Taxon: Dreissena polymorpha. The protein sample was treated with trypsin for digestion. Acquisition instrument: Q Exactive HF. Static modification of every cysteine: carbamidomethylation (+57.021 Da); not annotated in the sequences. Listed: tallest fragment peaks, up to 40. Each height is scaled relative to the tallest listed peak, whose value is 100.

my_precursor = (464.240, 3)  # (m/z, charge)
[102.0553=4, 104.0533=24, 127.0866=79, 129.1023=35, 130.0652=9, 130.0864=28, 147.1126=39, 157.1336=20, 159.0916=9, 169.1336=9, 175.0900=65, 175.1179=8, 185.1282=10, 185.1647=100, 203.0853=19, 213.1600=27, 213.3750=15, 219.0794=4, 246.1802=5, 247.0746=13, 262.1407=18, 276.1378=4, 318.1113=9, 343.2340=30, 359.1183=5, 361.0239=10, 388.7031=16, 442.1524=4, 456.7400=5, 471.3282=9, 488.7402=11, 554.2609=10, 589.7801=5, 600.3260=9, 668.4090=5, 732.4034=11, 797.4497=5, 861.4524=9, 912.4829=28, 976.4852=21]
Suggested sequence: VLAMDENM[+15.9949]KPVK
ID confidence: 99%
Modifications: oxidation on M8
Formula: C59H103N15O19S2
Bonds covered: 9 of 11
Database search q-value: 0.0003
From protein: NTR domain-containing protein (DPMN_172131, A0A9D4E2J1)
Position in protein: 151-162
Order not shown by the fragments: V1-L2, N7-M8
Marked peaks:
* 185.1647 = a2
* 175.0900 = internal AM-CO
* 147.1126 = y1
* 129.1023 = y1-H2O
* 343.2340 = y3
* 912.4829 = y8-CH4SO
* 130.0864 = y1-NH3
* 213.1600 = b2
* 104.0533 = imm M
* 976.4852 = y8
* 157.1336 = internal LA-CO
* 203.0853 = internal AM
* 247.0746 = internal MD
* 732.4034 = y6
* 488.7402 = y8^2
* 185.1282 = internal LA
* 554.2609 = y9^2
* 861.4524 = y7
* 471.3282 = y4
* 318.1113 = internal AMD
* 246.1802 = y2
* 359.1183 = internal DEN
* 668.4090 = y6-CH4SO
* 589.7801 = y10^2
* 456.7400 = y8-CH4SO^2
* 797.4497 = y7-CH4SO
* 102.0553 = imm E
* 219.0794 = internal MD-CO
* 276.1378 = internal M[+15.9949]K